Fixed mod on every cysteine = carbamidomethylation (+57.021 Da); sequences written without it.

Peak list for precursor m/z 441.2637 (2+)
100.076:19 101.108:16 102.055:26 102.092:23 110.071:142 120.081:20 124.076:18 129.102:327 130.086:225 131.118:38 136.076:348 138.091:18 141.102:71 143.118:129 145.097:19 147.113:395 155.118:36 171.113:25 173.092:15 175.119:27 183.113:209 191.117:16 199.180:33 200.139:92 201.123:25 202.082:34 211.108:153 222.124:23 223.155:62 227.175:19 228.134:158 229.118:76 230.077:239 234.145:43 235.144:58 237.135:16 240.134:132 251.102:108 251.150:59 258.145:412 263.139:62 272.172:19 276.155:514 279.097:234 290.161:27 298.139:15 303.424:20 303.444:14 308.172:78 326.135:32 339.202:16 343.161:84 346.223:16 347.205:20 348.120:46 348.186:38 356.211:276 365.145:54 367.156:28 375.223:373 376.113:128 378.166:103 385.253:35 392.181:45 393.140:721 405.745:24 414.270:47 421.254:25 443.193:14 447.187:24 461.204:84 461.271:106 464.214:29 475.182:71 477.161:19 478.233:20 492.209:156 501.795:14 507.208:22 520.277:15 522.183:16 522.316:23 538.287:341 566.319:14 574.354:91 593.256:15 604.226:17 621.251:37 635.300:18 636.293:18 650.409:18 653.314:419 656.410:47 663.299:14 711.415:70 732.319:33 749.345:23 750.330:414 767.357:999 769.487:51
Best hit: AVHILNSK [0.99]
Modified residues: none | Calculated monoisotopic mass: 880.5131 Da | Error: -0.2 ppm | Explained intensity: 20% | Bond coverage: 7 of 7 | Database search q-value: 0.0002 | Measured neutral mass: 880.513 Da | Order not shown by the fragments: none
Ions assigned:
  147.113 y1
  234.145 y2
  348.186 y3
  461.271 y4
  574.354 y5
  711.415 y6
  356.211 y6(2+)
  405.745 y7(2+)
  171.113 b2
  308.172 b3
  421.254 b4
  129.102 y1-H2O
  130.086 y1-NH3
  347.205 y6-H2O(2+)
  290.161 b3-H2O
  143.118 a2
  101.108 imm(K)
  110.071 imm(H)

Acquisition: The digestion used trypsin. Run on Q Exactive HF-X.